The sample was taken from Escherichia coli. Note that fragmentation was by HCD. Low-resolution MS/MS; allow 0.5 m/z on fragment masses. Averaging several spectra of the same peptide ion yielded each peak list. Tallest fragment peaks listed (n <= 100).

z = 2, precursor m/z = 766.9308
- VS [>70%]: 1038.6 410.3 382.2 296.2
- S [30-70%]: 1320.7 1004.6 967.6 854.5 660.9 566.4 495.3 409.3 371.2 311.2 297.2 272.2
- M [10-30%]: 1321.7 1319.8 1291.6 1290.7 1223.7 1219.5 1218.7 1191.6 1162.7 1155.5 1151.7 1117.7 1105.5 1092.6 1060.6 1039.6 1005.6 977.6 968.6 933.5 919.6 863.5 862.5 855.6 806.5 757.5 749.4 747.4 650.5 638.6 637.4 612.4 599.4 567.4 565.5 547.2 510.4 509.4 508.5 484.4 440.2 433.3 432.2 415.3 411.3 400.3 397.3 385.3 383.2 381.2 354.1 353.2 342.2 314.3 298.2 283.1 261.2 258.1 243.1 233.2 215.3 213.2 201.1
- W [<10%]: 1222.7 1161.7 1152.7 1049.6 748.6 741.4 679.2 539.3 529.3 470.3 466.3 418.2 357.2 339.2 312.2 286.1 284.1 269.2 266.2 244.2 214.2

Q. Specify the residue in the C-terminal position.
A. R, arginine.

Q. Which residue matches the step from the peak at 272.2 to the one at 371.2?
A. Observed difference: 99.0. Matching residue: valine (V). Residue mass: 99.1.

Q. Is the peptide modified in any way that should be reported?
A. Yes, the peptide has cyclisation to pyroglutamate on Q1.

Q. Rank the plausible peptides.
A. {"Q[-17.0265]AGAALAINQQIVPR": 0.99}

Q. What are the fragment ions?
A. y2 = 272.2; a4 = 283.1; b4 = 311.2; y3 = 371.2; b5 = 382.2; b5 isotope = 383.2; y4 = 484.4; b6 = 495.3; b7 = 566.4; b7 isotope = 567.4; y5 = 612.4; y7 = 854.5; y7 isotope = 855.6; y8 = 967.6; y8 isotope = 968.6; y9 = 1038.6; y9 isotope = 1039.6; b11 = 1049.6; y10 = 1151.7; y10 isotope = 1152.7; b12 = 1162.7; y11 = 1222.7

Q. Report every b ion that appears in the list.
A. b4, b5, b6, b7, b11 and b12.

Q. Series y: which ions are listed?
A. y2, y3, y4, y5, y7, y8, y9, y10 and y11.

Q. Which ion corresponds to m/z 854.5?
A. Peak at m/z 854.5, assigned y7: the last 7 residues (NQQIVPR), charge 1+.